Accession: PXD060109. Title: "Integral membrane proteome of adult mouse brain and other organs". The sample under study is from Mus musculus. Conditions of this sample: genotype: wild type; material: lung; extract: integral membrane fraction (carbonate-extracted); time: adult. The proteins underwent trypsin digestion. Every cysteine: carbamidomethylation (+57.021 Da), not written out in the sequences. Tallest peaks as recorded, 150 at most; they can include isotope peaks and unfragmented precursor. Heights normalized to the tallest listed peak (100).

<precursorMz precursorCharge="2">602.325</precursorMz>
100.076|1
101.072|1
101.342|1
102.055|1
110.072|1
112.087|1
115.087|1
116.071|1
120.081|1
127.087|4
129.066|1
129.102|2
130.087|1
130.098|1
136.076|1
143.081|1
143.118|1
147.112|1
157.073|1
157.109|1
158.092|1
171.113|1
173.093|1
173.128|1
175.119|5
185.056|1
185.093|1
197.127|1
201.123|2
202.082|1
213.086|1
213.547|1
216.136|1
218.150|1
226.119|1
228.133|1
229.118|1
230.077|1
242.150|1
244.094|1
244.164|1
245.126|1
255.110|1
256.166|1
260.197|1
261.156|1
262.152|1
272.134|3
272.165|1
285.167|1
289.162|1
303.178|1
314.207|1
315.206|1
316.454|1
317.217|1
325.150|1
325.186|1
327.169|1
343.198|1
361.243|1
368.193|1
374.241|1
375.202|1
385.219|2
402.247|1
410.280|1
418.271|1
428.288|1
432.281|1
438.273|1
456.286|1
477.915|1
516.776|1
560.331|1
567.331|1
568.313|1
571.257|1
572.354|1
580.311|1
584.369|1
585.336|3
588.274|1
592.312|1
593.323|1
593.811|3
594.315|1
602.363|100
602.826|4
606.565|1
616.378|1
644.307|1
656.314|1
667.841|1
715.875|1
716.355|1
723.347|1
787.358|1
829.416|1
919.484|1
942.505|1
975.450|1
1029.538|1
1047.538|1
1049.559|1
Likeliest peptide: RQTSDQLLSR, high, 99%
Chemical formula: C48H86N18O18; Intensity explained: 10%; Backbone bonds with an ion: 6 of 9; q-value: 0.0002; Observed mass: 1202.635 Da
Labelled peaks: 175.12 (y1), 593.81 (parent-NH3++), 616.38 (y5), 588.27 (b5), 314.21 (int(LLS)), 158.09 (y1-NH3), 593.32 (parent-H2O++), 112.09 (immonium R-NH3), 157.11 (y1-H2O), 101.07 (immonium Q), 1047.54 (y9), 594.32 (parent-NH3++ M+1), 245.13 (y2-NH3), 1029.54 (b9), 829.42 (b7), 942.51 (b8), 285.17 (b2), 919.48 (y8), 262.15 (y2)